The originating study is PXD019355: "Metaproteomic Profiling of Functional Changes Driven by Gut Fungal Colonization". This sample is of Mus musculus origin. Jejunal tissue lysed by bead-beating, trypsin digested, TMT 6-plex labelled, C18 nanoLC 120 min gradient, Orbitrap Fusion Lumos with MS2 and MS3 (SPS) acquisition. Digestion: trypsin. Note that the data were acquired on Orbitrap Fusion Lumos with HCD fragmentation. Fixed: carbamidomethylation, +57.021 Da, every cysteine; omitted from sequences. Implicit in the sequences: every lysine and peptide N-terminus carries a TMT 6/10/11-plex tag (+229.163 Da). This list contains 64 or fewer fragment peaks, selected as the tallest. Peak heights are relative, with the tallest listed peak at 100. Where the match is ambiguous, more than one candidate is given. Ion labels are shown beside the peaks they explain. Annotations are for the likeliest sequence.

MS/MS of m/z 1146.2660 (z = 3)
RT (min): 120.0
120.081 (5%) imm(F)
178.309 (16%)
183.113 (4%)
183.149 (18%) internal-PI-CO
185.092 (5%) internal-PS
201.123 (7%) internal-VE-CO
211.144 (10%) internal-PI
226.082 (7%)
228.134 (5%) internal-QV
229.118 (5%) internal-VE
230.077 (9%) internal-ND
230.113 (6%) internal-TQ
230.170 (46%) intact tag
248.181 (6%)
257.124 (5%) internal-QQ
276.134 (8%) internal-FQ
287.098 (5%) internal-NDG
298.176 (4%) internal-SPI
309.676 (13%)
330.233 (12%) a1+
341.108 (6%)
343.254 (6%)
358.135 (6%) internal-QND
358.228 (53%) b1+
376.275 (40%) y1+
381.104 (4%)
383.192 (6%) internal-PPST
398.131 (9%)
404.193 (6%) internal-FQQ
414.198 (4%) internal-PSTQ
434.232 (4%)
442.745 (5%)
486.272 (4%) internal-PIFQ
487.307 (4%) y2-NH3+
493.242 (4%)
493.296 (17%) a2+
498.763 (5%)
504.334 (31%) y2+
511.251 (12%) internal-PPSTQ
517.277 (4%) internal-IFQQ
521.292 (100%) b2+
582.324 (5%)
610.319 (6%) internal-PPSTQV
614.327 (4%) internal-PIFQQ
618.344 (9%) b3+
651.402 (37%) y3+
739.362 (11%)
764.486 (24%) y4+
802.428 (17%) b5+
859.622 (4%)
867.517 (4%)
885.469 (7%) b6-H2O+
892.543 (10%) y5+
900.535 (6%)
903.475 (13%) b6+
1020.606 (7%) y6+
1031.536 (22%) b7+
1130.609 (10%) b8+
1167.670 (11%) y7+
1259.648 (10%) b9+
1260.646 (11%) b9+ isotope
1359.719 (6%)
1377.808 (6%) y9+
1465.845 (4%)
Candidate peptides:
1) QYPPSTQVEVQNDGAESPIFQQLFQK [near certain, 99%]
PTMs: only the fixed ones; Formula: C149[13C]8H240N36[15N]2O48; Intensity explained: 83%; Backbone bonds with an ion: 16 of 25; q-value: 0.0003; From protein: Villin-1 (Vil1, Q62468); Precursor neutral mass: 3435.776 Da; Order taken from the database: P4-S5, V10-S17, P18-I19